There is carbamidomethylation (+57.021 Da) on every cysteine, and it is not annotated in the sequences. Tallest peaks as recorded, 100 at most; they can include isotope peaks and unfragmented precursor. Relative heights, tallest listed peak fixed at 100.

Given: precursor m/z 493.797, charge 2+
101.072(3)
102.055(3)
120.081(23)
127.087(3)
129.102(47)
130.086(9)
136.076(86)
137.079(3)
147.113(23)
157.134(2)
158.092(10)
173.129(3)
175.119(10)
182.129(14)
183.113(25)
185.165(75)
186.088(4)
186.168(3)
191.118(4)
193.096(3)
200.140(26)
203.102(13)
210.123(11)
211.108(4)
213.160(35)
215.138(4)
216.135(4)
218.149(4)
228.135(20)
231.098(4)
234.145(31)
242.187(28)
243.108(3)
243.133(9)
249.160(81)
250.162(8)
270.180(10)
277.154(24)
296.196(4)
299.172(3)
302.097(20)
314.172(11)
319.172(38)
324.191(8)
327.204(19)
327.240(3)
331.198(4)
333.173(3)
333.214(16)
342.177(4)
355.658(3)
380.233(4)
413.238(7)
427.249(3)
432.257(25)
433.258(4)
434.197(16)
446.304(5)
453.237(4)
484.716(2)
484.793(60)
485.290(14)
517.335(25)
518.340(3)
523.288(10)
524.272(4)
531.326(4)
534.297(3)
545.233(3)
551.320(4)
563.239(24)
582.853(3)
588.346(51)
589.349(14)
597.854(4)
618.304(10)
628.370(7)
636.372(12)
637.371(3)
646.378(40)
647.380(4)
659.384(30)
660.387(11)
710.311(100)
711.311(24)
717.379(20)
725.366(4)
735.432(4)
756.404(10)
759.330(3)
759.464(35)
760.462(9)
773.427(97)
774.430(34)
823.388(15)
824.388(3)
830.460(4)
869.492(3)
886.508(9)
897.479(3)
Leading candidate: QVIEAIVSK, 0.99
Modifications: none
Molecular formula: C44H79N11O14
Theoretical neutral mass: 985.5808 Da
Backbone bonds with an ion: 7 of 8
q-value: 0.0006
From protein: LytR family transcriptional regulator (BSQ49_02715, A0A3Q8CBG1)
Order not fixed by the main ion series: Q1-V2
Peaks accounted for:
* 147.113 = y1
* 234.145 = y2
* 333.214 = y3
* 446.304 = y4
* 517.335 = y5
* 646.378 = y6
* 759.464 = y7
* 380.233 = y7^2+
* 228.135 = b2
* 129.102 = y1-H2O
* 130.086 = y1-NH3
* 216.135 = y2-H2O
* 215.138 = y4-NH3^2+
* 628.370 = y6-H2O
* 210.123 = b2-H2O
* 211.108 = b2-NH3
* 324.191 = b3-NH3
* 453.237 = b4-NH3
* 523.288 = b5-H2O
* 524.272 = b5-NH3
* 636.372 = b6-H2O
* 735.432 = b7-H2O
* 101.072 = a1
* 200.140 = a2
* 484.793 = p-H2O^2+
* 314.172 = int. IEA
* 413.238 = int. VIEA
* 102.055 = imm(E)
* 485.290 = p-H2O^2+ iso1
* 518.340 = y5 iso1
* 637.371 = b6-H2O iso1
* 647.380 = y6 iso1
* 760.462 = y7 iso1
Likely interfering peptide: VLNAGVLGSR/2 at m/z 493.29, with y1 175.119, b2 213.160, y3 319.172, b3 327.204, y4 432.257, y5 531.326, y6 588.346, y7 659.384, y8 773.427, y9 886.508

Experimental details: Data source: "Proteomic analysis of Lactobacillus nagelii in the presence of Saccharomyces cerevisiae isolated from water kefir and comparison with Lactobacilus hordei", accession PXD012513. Recorded for this sample: organism: Liquorilactobacillus hordei; strain: TMW 1.1822; material: whole culture cells; treatment: none (single culture); time: 10 hour; medium: water kefir medium. Peptides were produced with trypsin as the protease. Data were collected with HCD fragmentation on Q Exactive HF.